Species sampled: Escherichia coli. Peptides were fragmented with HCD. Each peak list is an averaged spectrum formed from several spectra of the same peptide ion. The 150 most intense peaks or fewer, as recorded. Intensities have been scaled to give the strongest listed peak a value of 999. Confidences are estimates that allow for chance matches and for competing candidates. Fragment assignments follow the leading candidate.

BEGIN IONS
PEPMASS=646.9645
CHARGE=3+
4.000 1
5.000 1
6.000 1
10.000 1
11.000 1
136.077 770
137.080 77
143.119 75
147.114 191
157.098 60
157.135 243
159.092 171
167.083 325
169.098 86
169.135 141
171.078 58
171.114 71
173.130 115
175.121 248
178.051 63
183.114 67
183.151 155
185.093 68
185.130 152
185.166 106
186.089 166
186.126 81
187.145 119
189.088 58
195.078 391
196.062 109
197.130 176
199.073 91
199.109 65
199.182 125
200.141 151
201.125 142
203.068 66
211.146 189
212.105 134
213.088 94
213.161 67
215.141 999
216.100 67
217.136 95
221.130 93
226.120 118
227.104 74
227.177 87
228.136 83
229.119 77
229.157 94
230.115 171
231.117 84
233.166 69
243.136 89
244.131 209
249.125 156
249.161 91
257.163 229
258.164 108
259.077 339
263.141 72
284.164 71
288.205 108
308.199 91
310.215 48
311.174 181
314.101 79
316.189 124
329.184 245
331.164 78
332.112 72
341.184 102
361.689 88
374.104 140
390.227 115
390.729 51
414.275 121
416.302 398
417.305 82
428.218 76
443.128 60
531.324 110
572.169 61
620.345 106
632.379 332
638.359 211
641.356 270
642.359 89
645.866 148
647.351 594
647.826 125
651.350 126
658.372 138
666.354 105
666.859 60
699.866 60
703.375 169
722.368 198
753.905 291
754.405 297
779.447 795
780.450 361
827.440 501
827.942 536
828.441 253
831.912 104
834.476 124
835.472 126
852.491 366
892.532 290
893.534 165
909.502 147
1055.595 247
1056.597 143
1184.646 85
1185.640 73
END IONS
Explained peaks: 147.11 [y(1) +K], 416.30 [y(3) +LR], 531.32 [y(4) +D], 632.38 [y(5) +T], 779.45 [y(6) +F], 390.23 [y(6)^2+], 892.53 [y(7) +L], 1055.60 [y(8) +Y], 1184.65 [y(9) +E], 666.35 [y(10)^2+ +F], 831.91 [y(13)^2+ +DSE], 200.14 [y(3)-NH3^2+], 257.16 [y(4)-H2O^2+], 722.37 [y(11)-NH3^2+], 213.09 [b(2)-CH4SO], 259.08 [b(2)-H2O], 374.10 [b(3)-H2O], 314.10 [internal DSE-H2O], 332.11 [internal DSE], 136.08 [imm. Y], 137.08 [imm. Y iso1], 390.73 [y(6)^2+ iso1], 417.31 [y(3) iso1], 666.86 [y(10)^2+ iso1], 780.45 [y(6) iso1], 893.53 [y(7) iso1], 1056.60 [y(8) iso1], 1185.64 [y(9) iso1]
Possible identities: {"EM[Oxidation]DSEFEYLFTDLRK": 0.80, "EM[Oxidation]DSEFEYIFTDLRK": 0.20}